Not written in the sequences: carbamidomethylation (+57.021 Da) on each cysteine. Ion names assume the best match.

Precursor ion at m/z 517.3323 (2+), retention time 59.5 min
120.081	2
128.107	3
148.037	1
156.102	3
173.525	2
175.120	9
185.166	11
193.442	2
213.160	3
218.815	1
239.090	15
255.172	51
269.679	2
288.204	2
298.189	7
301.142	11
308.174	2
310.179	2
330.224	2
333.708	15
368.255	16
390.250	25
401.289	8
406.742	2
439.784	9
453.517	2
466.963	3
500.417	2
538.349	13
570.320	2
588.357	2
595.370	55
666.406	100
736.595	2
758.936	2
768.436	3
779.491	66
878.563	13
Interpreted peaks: 175.120 is y1 +R, 288.204 is y2 +L, 401.289 is y3 +L, 538.349 is y4 +H, 269.679 is y4²⁺, 595.370 is y5 +G, 298.189 is y5²⁺, 666.406 is y6 +A, 333.708 is y6²⁺, 779.491 is y7 +I, 390.250 is y7²⁺, 878.563 is y8 +V, 439.784 is y8²⁺, 156.102 is b1 +[Acetyl]-L, 255.172 is b2 +V, 368.255 is b3 +I, 128.107 is a1, 185.166 is internal-VI-CO, 213.160 is internal-VI, 308.174 is internal-GHL
Assignment: [Acetyl]-LVIAGHLLR (confidence 0.99)
Modified residues: acetylation on the N-terminus
Elemental formula: C48H84N14O11
Explained intensity: 88%
Bond coverage: 8 of 8
Protein: Short-chain specific acyl-CoA dehydrogenase, mitochondrial (ACADS, P16219)
Protein positions: 400-408
Stretches of unproven order: none

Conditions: Taxon: Homo sapiens. Digested with trypsin. Ions fragmented via HCD.